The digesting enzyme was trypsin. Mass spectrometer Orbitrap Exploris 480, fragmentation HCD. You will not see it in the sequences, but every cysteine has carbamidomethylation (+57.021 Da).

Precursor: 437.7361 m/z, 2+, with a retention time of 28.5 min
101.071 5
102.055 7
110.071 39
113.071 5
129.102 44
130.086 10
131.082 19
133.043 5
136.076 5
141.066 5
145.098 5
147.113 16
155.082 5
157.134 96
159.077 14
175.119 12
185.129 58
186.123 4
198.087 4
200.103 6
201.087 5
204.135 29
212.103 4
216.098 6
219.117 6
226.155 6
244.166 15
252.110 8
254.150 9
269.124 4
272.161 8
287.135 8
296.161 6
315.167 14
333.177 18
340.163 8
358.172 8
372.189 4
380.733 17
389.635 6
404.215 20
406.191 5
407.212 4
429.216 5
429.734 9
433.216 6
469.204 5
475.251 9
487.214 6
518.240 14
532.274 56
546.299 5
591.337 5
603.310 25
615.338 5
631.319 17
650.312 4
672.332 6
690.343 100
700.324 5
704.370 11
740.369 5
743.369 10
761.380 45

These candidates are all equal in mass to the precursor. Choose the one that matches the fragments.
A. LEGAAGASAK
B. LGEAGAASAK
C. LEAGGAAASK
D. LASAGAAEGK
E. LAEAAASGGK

D, which is LASAGAAEGK.

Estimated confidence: confident, 99%
Interpreted peaks: {"102.055": "E immonium", "129.102": "y1-H2O", "130.086": "y1-NH3", "131.082": "int. AS-CO", "141.066": "int. AS-H2O", "147.113": "y1", "157.134": "a2", "159.077": "int. AS", "185.129": "b2", "186.123": "y2-H2O", "198.087": "int. SAG-H2O", "200.103": "int. AGA", "201.087": "int. AE", "204.135": "y2", "216.098": "int. SAG", "244.166": "a3", "254.150": "b3-H2O", "272.161": "b3", "287.135": "int. ASAG", "315.167": "y3-H2O", "333.177": "y3", "372.189": "y9-H2O^2+", "404.215": "y4", "475.251": "y5", "532.274": "y6", "603.310": "y7", "672.332": "y8-H2O", "690.343": "y8", "743.369": "y9-H2O", "761.380": "y9"}